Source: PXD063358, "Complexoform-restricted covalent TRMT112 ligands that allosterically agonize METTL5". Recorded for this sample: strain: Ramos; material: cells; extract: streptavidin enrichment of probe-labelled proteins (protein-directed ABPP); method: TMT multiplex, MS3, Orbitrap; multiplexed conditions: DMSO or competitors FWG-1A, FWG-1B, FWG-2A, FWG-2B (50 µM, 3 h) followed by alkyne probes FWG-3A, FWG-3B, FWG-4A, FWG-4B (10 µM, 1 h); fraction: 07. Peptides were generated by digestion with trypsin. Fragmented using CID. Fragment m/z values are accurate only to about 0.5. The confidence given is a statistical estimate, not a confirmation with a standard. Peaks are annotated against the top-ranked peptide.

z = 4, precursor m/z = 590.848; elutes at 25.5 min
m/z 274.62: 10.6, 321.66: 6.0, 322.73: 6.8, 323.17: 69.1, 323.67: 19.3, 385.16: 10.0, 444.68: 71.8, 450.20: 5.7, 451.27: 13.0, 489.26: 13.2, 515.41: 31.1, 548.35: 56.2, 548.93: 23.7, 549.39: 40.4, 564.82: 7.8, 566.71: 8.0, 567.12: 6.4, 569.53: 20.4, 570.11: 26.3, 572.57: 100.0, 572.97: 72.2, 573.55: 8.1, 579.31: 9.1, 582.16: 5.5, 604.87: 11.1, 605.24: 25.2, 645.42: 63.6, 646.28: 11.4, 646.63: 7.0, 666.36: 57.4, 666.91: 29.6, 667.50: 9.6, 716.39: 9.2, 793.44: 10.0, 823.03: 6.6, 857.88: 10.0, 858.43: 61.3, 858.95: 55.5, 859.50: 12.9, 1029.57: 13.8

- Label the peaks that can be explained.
  451.27 y1 | 548.35 y2 | 274.62 y2^2 | 645.42 y3 | 323.17 y3^2 | 716.39 y4 | 1029.57 y7 | 515.41 y7^2 | 321.66 b3^2 | 450.20 b5^2 | 666.36 b6^2 | 444.68 b6^3 | 823.03 b9^2 | 858.43 b10^2 | 572.97 b10^3 | 605.24 b11^3 | 646.28 y3 iso1

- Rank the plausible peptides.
  (tmtpro)-HSLEQK(tmtpro)PTDAPPK(tmtpro)
Certainty: 99%

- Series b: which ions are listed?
  b3, b5, b6, b9, b10 and b11.

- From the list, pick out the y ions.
  y1, y2, y3, y4 and y7.

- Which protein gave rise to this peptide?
  HLA class II histocompatibility antigen gamma chain (CD74, P04233), residues 196 to 208.